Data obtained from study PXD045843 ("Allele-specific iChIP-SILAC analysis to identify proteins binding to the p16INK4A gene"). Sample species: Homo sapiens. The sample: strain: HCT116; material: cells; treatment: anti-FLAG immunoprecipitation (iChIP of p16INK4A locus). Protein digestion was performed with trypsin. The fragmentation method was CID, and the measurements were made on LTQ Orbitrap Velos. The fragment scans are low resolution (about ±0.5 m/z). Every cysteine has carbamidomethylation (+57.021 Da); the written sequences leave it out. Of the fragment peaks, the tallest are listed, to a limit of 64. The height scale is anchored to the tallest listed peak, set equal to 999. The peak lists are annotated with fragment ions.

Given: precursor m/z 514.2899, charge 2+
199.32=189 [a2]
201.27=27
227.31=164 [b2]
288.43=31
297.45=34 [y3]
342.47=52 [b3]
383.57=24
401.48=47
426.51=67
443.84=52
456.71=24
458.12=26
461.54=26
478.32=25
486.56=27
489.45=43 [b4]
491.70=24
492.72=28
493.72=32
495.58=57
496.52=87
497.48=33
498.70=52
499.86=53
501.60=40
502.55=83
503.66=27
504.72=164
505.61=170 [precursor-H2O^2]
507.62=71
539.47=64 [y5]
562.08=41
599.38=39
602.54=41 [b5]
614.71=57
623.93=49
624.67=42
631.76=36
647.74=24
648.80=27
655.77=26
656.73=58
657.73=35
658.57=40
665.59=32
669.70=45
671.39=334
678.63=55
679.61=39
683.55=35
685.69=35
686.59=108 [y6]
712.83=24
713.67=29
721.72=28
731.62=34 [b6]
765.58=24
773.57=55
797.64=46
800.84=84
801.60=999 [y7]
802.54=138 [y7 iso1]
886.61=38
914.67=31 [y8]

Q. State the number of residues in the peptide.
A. Residue count: 9.

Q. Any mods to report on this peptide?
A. Yes, the peptide has a heavy SILAC label on K9.

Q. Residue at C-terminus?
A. K, that is, lysine.

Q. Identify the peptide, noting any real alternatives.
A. LIDFLESGK(+6)
Assignment confidence: 95%

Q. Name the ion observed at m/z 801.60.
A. The peak at m/z 801.60 is assigned to y7, which represents the last 7 residues (DFLESGK), charge 1+.

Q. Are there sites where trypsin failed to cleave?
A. No site was missed.

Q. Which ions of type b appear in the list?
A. b2, b3, b4, b5 and b6.